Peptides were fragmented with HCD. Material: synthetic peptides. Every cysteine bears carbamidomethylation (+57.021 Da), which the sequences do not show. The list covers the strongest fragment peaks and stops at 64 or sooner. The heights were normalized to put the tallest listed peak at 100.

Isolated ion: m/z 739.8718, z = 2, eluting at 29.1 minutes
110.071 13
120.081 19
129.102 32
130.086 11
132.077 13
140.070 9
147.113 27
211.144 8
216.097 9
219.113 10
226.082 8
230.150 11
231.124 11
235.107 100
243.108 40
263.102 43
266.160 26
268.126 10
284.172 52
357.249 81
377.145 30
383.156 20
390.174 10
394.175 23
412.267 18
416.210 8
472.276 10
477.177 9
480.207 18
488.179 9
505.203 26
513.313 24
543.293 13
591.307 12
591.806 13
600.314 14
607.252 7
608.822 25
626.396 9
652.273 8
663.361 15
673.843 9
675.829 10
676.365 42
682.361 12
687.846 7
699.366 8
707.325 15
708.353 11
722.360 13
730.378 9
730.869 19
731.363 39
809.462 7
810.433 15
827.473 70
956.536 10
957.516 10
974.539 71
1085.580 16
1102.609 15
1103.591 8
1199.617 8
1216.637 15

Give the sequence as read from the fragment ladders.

With m/z 739.8718 and charge 2+, the precursor has a neutral mass of 1477.729 Da.

The y series goes from the C-terminus, and its starting value is water plus a proton (19.018):
y1 147.113: +128.095 = K
y2 284.172: +137.059 = H
y3 412.267: +128.095 = K
y4 513.313: +101.046 = T
y5 626.396: +113.083 = L/I
y7 827.473: +201.077 = a gap that fits N + S (order open)
y8 974.539: +147.066 = F
y9 1102.609: +128.070 = Q
y10 1216.637: +114.028 = N
Step from the last y ion to MH+: 262.10 = a gap that fits D + F, or M + M (order open)

b ions in order from the N-terminus, measured from a proton (1.007):
b2 263.102: +262.095 = a gap that fits D + F, or M + M (order open)
b3 377.145: +114.043 = N
b4 505.203: +128.058 = Q
b5 652.273: +147.070 = F

From these steps alone: (262.095 Da)NQF(201.077 Da)LTKHK. Leu and Ile weigh the same, so both are written L.

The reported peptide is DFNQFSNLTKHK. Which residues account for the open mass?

262.095 = DF (calculated 262.095)
201.077 = SN (calculated 201.075)
Total: 1477.731 Da calculated, 1477.729 Da from the precursor.

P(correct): 99%
Peak annotations:
- 147.113: y1
- 284.172: y2
- 412.267: y3
- 513.313: y4
- 626.396: y5
- 827.473: y7
- 974.539: y8
- 1102.609: y9
- 1216.637: y10
- 608.822: y10 2+
- 682.361: y11 2+
- 263.102: b2
- 377.145: b3
- 505.203: b4
- 652.273: b5
- 129.102: y1-H2O
- 130.086: y1-NH3
- 266.160: y2-H2O
- 809.462: y7-H2O
- 956.536: y8-H2O
- 957.516: y8-NH3
- 1085.580: y9-NH3
- 543.293: y9-NH3 2+
- 1199.617: y10-NH3
- 600.314: y10-NH3 2+
- 673.843: y11-NH3 2+
- 488.179: b4-NH3
- 235.107: a2
- 730.869: parent-H2O 2+
- 731.363: parent-NH3 2+
- 230.150: TK internal
- 243.108: NQ internal
- 390.174: FNQ internal
- 416.210: SNLT internal
- 110.071: Imm-H
- 120.081: Imm-F